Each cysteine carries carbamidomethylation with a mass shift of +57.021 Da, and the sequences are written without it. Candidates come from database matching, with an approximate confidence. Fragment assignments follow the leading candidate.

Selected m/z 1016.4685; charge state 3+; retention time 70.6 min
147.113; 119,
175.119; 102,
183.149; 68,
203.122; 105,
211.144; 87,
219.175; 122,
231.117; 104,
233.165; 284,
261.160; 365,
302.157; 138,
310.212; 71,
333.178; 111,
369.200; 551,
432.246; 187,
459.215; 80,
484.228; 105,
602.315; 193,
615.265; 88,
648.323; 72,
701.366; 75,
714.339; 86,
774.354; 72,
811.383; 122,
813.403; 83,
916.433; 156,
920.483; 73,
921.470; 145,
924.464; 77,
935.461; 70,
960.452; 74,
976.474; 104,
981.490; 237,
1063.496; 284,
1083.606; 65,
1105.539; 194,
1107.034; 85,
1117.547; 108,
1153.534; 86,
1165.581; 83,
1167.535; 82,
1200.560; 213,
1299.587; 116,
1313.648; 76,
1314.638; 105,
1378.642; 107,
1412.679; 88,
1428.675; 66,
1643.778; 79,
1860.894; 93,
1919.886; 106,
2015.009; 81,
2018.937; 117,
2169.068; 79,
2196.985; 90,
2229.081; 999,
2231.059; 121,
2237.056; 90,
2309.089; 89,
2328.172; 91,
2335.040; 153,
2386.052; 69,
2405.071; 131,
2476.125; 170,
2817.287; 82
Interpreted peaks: 147.113 = y1, 333.178 = y3, 432.246 = y4, 648.323 = y6, 811.383 = y7, 924.464 = y8, 981.490 = y9, 1378.642 = y12, 2196.985 = y19, 1167.535 = y20^2, 2405.071 = y21, 2476.125 = y22, 2817.287 = y26, 231.117 = b2, 302.157 = b3, 1299.587 = b13, 1412.679 = b14, 1200.560 = b22^2, 203.122 = a2
Best hit: VMAAAQAAHADDFIQEMEHGIYTDVGEK (0.99)
Elemental formula: C131H199N35O45S2
Calculated monoisotopic mass: 3046.3801 Da
Mass error: +1.2 ppm
Matched intensity: 27%
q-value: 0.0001
Protein match: Antigen peptide transporter 2 (TAP2, Q03519)
Taxon: Homo sapiens
Neutral mass: 3046.384 Da
Residues the ladder does not order: V1-M2, A4-Q6, A10-F13, Q15-E16, M17-H19, T23-D24, G26-E27

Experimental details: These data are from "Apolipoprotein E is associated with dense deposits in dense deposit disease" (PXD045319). organism=Homo sapiens. Experimental condition: material: laser-microdissected glomeruli (FFPE kidney biopsy); clinical group: dense deposit disease. Digestion was done with trypsin.